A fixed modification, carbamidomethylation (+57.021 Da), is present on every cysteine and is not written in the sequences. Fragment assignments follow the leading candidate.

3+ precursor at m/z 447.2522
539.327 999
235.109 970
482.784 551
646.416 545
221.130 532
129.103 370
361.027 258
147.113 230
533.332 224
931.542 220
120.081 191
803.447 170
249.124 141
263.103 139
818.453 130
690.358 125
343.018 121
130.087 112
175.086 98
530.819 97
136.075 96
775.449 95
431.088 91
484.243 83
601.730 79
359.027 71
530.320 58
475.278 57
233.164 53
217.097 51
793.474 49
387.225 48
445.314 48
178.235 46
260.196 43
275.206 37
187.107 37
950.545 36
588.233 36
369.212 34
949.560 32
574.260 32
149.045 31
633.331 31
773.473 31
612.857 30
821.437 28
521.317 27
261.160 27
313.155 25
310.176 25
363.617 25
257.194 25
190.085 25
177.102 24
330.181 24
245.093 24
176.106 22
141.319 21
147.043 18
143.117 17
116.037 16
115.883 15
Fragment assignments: y1 +K at 147.113, y2 +K at 275.206, y4 +GL at 445.314, y8²⁺ at 482.784, y9²⁺ +I at 539.327, y10²⁺ +F at 612.857, b2 +DF at 263.103, y1-H2O at 129.103, y1-NH3 at 130.087, y9-H2O²⁺ at 530.320, b2-H2O at 245.093, a2 at 235.109, int(FI-CO) at 233.164, int(FI) at 261.160, Imm-F at 120.081
ID: DFISRFEGLKK
How sure: 99%
PTMs: none
Chemical formula: C62H98N16O17
Theoretical neutral mass: 1338.7296 Da
Backbone bonds with an ion: 6 of 10
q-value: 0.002

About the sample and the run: Protease: trypsin. Tandem mass spectra were obtained on Orbitrap Fusion Lumos by means of HCD fragmentation.